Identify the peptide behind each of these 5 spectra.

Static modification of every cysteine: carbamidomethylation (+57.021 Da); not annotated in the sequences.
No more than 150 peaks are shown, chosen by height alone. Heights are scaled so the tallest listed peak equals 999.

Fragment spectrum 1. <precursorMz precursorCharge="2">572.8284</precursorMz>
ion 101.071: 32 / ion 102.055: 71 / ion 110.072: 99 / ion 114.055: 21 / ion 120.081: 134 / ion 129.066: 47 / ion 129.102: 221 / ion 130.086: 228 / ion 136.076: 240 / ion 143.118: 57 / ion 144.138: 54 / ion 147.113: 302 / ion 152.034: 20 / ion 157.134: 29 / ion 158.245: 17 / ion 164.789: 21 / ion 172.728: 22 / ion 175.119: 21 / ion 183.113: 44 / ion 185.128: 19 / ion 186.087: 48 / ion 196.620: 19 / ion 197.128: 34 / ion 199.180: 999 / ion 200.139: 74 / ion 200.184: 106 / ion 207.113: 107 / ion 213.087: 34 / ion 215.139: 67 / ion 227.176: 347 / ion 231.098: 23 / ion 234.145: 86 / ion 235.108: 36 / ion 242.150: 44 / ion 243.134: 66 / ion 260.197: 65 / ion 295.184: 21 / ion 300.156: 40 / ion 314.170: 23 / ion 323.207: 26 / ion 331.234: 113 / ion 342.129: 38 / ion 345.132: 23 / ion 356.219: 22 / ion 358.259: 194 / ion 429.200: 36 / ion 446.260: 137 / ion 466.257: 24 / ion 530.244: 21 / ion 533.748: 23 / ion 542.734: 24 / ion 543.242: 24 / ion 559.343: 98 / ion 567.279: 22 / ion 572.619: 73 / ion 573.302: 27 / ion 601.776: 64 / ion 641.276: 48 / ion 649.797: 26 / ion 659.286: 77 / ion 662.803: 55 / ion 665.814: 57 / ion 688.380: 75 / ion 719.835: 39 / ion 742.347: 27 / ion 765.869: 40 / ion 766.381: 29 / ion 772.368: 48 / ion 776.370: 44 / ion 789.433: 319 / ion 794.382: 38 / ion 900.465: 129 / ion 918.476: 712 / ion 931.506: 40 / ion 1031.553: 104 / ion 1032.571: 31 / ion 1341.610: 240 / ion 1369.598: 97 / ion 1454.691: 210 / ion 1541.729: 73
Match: LLETEIDAIK (firm)
Identified fragments:
102.055: imm E
129.102: y1-H2O
130.086: y1-NH3
147.113: y1
157.134: AI-CO internal
185.128: AI internal
199.180: a2
200.184: a2 M+1
213.087: ET-H2O internal
215.139: LE-CO internal
227.176: b2
231.098: ET internal
243.134: LE internal
260.197: y2
300.156: IDA internal
331.234: y3
356.219: b3
429.200: EIDA internal
446.260: y4
559.343: y5
688.380: y6
789.433: y7
900.465: y8-H2O
918.476: y8
1031.553: y9

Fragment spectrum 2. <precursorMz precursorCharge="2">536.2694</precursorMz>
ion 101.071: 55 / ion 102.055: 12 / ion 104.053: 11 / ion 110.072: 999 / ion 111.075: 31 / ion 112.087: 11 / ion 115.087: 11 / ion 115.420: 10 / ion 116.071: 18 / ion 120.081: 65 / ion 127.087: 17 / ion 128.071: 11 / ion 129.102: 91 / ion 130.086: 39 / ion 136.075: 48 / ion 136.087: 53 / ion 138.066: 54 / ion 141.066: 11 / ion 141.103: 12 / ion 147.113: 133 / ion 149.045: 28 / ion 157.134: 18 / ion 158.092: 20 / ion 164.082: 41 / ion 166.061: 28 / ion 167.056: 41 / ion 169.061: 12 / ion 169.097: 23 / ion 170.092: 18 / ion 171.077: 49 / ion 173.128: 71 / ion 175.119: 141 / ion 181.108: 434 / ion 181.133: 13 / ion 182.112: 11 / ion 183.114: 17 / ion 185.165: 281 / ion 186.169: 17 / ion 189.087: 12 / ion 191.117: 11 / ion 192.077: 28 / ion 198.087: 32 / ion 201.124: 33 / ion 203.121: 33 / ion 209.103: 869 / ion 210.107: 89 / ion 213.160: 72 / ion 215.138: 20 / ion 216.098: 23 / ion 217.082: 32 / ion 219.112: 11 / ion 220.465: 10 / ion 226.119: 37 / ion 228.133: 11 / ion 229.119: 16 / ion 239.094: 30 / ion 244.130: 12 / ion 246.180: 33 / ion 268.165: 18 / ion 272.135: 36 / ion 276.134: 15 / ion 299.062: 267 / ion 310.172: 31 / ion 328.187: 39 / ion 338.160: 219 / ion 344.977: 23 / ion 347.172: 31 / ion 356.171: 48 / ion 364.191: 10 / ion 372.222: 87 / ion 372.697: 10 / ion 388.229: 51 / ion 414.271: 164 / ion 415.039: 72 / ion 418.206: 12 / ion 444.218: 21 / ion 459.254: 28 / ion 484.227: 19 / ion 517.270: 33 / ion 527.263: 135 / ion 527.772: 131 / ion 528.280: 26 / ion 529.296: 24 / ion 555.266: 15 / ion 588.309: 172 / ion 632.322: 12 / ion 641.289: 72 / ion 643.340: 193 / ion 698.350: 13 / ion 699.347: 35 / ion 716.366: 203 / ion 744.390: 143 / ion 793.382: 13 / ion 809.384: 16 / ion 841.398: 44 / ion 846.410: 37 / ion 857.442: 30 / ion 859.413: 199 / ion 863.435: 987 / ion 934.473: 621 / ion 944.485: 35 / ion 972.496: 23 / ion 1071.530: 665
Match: HAFQAEVNR (firm)
Identified fragments:
101.071: imm Q
102.055: imm E
110.072: imm H
111.075: imm H M+1
112.087: imm R-NH3
120.081: imm F
158.092: y1-NH3
175.119: y1
181.108: a2
182.112: a2 M+1
191.117: AF-CO internal
201.124: EV-CO internal
209.103: b2
210.107: b2 M+1
219.112: AF internal
229.119: EV internal
272.135: y2-NH3
276.134: FQ internal
338.160: b3-H2O
347.172: AFQ internal
356.171: b3
388.229: y3
418.206: AFQA internal
484.227: b4
517.270: y4
527.263: prec-H2O 2+
555.266: b5
588.309: y5
698.350: y6-H2O
699.347: y6-NH3
716.366: y6
846.410: y7-NH3
863.435: y7
934.473: y8
1071.530: prec

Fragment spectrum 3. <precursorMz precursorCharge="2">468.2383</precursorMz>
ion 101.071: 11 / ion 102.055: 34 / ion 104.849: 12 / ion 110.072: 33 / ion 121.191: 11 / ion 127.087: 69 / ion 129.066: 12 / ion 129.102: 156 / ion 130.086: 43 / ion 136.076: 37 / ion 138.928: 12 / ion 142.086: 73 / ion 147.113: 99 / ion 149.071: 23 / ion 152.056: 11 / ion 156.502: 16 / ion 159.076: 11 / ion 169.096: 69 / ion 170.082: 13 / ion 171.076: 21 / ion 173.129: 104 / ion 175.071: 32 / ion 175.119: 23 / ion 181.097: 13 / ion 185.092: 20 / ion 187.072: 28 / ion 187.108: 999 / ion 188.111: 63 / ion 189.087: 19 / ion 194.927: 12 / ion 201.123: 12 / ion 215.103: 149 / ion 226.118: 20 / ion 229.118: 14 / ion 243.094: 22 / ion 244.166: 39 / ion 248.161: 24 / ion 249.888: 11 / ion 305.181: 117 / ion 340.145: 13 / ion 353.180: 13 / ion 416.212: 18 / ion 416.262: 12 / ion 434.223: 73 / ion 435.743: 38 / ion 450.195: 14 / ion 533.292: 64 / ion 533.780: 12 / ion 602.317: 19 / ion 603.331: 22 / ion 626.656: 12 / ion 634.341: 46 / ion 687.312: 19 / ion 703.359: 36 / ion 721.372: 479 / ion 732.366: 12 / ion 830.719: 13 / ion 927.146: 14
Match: DVSTVEGTK (firm)
Identified fragments:
102.055: imm E
129.102: y1-H2O
130.086: y1-NH3
147.113: y1
159.076: GT internal
171.076: ST-H2O internal
173.129: TV-CO internal
187.072: EG internal
187.108: a2
188.111: a2 M+1
189.087: ST internal
201.123: TV internal
215.103: b2
229.118: VE internal
248.161: y2
305.181: y3
416.212: y4-H2O
434.223: y4
533.292: y5
634.341: y6
703.359: y7-H2O
721.372: y7

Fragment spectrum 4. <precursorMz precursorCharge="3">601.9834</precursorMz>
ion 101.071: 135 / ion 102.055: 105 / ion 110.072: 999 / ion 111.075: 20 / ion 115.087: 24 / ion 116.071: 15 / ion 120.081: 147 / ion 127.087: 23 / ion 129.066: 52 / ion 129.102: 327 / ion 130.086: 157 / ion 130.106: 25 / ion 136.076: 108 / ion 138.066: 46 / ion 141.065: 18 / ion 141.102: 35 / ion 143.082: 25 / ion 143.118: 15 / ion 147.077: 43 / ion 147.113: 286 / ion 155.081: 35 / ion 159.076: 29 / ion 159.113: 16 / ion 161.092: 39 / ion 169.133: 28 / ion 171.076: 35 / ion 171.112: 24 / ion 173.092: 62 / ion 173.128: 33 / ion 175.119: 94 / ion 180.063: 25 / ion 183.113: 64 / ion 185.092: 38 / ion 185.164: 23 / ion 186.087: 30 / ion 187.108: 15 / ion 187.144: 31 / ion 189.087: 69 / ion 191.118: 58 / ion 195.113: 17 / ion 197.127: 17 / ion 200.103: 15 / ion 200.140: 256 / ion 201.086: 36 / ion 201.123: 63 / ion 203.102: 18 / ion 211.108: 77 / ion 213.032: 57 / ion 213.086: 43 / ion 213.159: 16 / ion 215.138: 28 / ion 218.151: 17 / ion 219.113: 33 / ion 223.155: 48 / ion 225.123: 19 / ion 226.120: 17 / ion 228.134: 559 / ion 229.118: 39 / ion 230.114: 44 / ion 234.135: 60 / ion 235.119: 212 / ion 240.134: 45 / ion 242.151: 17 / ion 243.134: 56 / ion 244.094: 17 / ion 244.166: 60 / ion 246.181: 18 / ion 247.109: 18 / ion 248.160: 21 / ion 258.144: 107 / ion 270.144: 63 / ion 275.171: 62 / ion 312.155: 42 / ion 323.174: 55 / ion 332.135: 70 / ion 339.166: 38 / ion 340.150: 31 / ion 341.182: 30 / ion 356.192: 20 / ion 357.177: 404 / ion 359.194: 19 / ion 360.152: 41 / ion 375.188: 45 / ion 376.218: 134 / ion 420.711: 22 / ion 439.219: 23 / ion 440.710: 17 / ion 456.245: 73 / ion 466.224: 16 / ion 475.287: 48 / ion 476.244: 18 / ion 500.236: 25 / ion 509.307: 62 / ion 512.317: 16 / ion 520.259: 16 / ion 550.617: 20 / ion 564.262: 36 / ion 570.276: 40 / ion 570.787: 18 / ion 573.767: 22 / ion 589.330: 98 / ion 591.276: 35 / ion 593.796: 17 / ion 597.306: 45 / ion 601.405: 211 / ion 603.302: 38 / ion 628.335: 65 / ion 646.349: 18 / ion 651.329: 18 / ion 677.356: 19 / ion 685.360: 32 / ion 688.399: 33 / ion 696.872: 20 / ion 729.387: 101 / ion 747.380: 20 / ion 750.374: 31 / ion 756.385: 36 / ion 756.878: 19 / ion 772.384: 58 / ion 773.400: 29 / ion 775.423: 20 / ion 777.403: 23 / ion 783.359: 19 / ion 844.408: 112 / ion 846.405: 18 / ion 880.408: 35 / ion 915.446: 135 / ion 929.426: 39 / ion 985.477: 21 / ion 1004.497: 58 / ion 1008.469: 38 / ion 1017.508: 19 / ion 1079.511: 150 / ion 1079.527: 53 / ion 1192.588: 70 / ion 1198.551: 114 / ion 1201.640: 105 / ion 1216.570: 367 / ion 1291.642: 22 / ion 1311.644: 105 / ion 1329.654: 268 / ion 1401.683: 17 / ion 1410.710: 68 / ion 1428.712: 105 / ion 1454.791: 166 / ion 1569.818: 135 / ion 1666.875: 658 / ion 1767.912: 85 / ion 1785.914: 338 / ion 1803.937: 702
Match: HPDGLRPEDQAIVTQK (firm)
Identified fragments:
101.071: imm Q
102.055: imm E
110.072: imm H
111.075: imm H M+1
129.102: y1-H2O
130.086: y1-NH3
130.106: y1-H2O M+1
147.113: y1
235.119: b2
258.144: y2-NH3
275.171: y2
332.135: b3-H2O
359.194: y3-NH3
376.218: y3
475.287: y4
500.236: b9-H2O 2+
564.262: b10-H2O 2+
756.385: b7-NH3
773.400: b7
1198.551: b11-H2O
1216.570: b11
1311.644: b12-H2O
1329.654: b12
1410.710: b13-H2O
1428.712: b13
1454.791: y13
1569.818: y14
1666.875: y15
1803.937: prec

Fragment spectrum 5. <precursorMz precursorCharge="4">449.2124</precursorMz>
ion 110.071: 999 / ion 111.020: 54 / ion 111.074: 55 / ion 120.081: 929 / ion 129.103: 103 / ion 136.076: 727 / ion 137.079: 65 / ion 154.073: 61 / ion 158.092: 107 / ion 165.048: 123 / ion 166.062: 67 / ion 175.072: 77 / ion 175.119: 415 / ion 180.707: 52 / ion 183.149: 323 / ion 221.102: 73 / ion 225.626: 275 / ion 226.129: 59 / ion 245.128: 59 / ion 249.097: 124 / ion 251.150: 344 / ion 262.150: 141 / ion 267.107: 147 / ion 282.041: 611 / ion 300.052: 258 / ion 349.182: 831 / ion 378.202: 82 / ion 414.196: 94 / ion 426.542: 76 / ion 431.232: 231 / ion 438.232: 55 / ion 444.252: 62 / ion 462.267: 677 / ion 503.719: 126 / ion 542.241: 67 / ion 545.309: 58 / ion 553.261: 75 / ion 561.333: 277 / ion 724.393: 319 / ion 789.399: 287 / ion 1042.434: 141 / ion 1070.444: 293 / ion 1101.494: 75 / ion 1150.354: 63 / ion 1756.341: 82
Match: LHSGM[Oxidation]FDEHYVLSSR (firm)
Identified fragments:
110.071: imm H
111.074: imm H M+1
120.081: imm F
136.076: imm Y
137.079: imm Y M+1
158.092: y1-NH3
175.072: SS internal
175.119: y1
245.128: y2-NH3
249.097: EH-H2O internal
251.150: b2
262.150: y2
267.107: EH internal
349.182: y3
431.232: y7 2+
444.252: y4-H2O
462.267: y4
542.241: b5
553.261: y9 2+
561.333: y5
724.393: y6
1042.434: a9
1070.444: b9

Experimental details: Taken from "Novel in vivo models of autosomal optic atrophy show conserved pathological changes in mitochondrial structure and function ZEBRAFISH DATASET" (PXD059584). Sample: Danio rerio. The proteins had been digested by trypsin. Instrument for these spectra: Q Exactive. Note that fragments of known charge are reported as if singly charged.